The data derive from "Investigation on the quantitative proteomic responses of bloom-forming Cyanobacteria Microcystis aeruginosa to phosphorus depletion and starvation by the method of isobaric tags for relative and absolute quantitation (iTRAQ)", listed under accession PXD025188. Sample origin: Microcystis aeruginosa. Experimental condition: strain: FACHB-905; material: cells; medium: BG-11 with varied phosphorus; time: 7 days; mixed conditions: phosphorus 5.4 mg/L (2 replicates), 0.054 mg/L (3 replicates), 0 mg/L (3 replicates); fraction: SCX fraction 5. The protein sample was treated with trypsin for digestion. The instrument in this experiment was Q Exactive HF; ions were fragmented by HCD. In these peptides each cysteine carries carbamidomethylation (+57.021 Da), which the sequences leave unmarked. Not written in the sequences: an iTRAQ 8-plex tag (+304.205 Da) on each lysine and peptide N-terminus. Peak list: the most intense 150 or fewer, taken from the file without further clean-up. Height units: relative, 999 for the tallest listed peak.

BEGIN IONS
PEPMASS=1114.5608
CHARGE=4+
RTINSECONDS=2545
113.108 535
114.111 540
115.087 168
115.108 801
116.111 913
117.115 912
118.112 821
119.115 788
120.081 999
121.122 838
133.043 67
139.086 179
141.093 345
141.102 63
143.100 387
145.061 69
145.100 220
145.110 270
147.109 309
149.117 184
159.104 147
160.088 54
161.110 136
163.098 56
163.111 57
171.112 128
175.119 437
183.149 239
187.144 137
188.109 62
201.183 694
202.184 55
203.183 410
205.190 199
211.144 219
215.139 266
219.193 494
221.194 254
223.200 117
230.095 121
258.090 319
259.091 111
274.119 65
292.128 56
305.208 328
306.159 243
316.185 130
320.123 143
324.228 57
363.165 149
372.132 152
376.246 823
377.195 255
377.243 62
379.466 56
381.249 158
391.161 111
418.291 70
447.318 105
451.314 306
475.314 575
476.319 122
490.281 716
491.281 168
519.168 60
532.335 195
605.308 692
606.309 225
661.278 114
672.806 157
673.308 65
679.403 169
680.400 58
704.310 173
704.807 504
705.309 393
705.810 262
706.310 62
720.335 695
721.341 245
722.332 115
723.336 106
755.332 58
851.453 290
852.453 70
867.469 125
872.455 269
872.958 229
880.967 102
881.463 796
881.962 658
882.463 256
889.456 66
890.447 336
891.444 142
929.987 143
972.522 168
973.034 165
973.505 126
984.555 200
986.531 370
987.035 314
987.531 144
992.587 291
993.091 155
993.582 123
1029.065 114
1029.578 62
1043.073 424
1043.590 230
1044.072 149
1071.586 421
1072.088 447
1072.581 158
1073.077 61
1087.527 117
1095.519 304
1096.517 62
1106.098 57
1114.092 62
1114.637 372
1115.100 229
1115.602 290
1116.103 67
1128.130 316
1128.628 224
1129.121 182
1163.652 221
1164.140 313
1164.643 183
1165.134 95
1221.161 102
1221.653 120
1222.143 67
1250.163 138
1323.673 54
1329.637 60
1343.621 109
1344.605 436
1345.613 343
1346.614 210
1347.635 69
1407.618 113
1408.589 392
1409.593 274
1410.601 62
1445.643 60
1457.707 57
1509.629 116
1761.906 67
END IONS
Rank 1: AVGFGDEDFSKPIIGIAN[Deamidated]GFSTITPCNM[Oxidation]GIN[Deamidated]DLAMR [0.65]; or AVGFGDEDFSKPIIGIANGFSTITPCNM[Oxidation]GIN[Deamidated]DLAMR at M+1 [0.30]
From protein: Dihydroxy-acid dehydratase (ilvD, B0JJP7)
Protein positions: 25-60
Measured neutral mass: 4454.214 Da
Peak labels for the leading candidate:
  113.11 reporter
  114.11 reporter
  115.11 reporter
  116.11 reporter
  117.12 reporter
  118.11 reporter
  119.12 reporter
  121.12 reporter
  133.04 immonium C(cam)
  171.11 internal-IG
  175.12 y1
  183.15 internal-PI-CO
  187.14 internal-TI-CO
  211.14 internal-PI
  215.14 internal-TI
  230.10 internal-PC-CO
  258.09 internal-PC
  259.09 internal-PC isotope
  274.12 internal-GFS-H2O
  292.13 internal-GFS
  306.16 y2
  316.19 internal-TIT
  320.12 internal-FGD
  324.23 internal-PII
  372.13 internal-PCN
  376.25 b1
  377.20 y3
  381.25 internal-PIIG
  391.16 internal-AN[Deamidated]GF
  447.32 a2
  475.31 b2
  476.32 b2 isotope
  490.28 y4
  491.28 y4 isotope
  519.17 internal-PCNM[Oxidation]
  532.34 b3
  605.31 y5
  606.31 y5 isotope
  672.81 y12-CH4SO(2+)
  673.31 y12-CH4SO(2+) isotope
  679.40 b4
  680.40 b4 isotope
  704.81 y12(2+)
  705.31 y12(2+) isotope
  705.81 y12(2+) 2nd isotope
  706.31 y12(2+) 3rd isotope
  720.34 y6
  721.34 y6 isotope
  755.33 y13(2+)
  851.45 b6
  852.45 b6 isotope
  872.46 b11-H2O(2+)
  872.96 b11-H2O(2+) isotope
  881.46 b11(2+)
  881.96 b11(2+) isotope
  882.46 b11(2+) 2nd isotope
  890.45 y8
  891.44 y8 isotope
  929.99 b12(2+)
  986.53 b13(2+)
  987.04 b13(2+) isotope
  987.53 b13(2+) 2nd isotope
  1043.07 b14(2+)
  1071.59 b15(2+)
  1072.09 b15(2+) isotope
  1072.58 b15(2+) 2nd isotope
  1073.08 b15(2+) 3rd isotope
  1095.52 b8
  1096.52 b8 isotope
  1128.13 b16(2+)
  1128.63 b16(2+) isotope
  1129.12 b16(2+) 2nd isotope
  1163.65 b17(2+)
  1221.16 b18(2+)
  1221.65 b18(2+) isotope
  1329.64 b10
  1344.61 y12-CH4SO
  1345.61 y12-CH4SO isotope
  1346.61 y12-CH4SO 2nd isotope
  1347.64 y25(2+)
  1408.59 y12
  1409.59 y12 isotope
  1410.60 y12 2nd isotope
  1445.64 y13-CH4SO
  1509.63 y13
  1761.91 b11